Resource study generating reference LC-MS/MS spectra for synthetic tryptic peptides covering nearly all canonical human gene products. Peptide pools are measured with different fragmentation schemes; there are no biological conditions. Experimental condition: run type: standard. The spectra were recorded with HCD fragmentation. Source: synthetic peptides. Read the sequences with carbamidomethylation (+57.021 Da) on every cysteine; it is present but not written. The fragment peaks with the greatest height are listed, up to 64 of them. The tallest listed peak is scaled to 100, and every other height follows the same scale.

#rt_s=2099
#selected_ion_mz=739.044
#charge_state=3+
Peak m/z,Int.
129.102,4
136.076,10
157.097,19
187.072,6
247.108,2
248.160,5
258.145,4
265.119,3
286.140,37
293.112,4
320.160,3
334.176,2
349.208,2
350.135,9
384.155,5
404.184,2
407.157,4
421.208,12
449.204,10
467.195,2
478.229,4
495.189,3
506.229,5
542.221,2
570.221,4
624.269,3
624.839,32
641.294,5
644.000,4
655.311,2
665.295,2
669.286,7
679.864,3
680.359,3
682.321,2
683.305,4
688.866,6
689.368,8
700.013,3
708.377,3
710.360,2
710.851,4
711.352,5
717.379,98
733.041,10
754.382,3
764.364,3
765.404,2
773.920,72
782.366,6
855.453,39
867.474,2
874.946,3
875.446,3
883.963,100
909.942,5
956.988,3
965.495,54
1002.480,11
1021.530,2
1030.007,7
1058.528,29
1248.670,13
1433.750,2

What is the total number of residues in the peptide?
Number of residues: 20.

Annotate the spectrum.
248.160 y2+ +TK; 349.208 y3+ +T; 867.474 y7+; 1248.670 y11+; 624.839 y11++; 688.866 y12++ +Q; 1433.750 y13+ +G; 717.379 y13++; 773.920 y14++ +L; 855.453 y15++ +Y; 883.963 y16++ +G; 965.495 y17++ +Y; 644.000 y17+++; 1030.007 y18++ +E; 1058.528 y19++ +G; 157.097 b2+ +VG; 286.140 b3+ +E; 449.204 b4+ +Y; 506.229 b5+ +G; 669.286 b6+ +Y; 782.366 b7+ +L; 679.864 y12-H2O++; 680.359 y12-NH3++; 708.377 y13-H2O++; 765.404 y14-NH3++; 875.446 y16-NH3++; 956.988 y17-NH3++; 764.364 b7-H2O+; 129.102 a2+; 258.145 a3+; 421.208 a4+; 478.229 a5+; 641.294 a6+; 754.382 a7+; 733.041 parent-H2O+++; 187.072 int GE; 265.119 int EY-CO; 293.112 int EY; 334.176 int GYL; 350.135 int GEY; 384.155 int YGY; 407.157 int GEYG; 136.076 immonium Y; 689.368 y12++ 13C

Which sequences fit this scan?
VGEYGYLGQPNAVRTNFTTK (confidence 99%)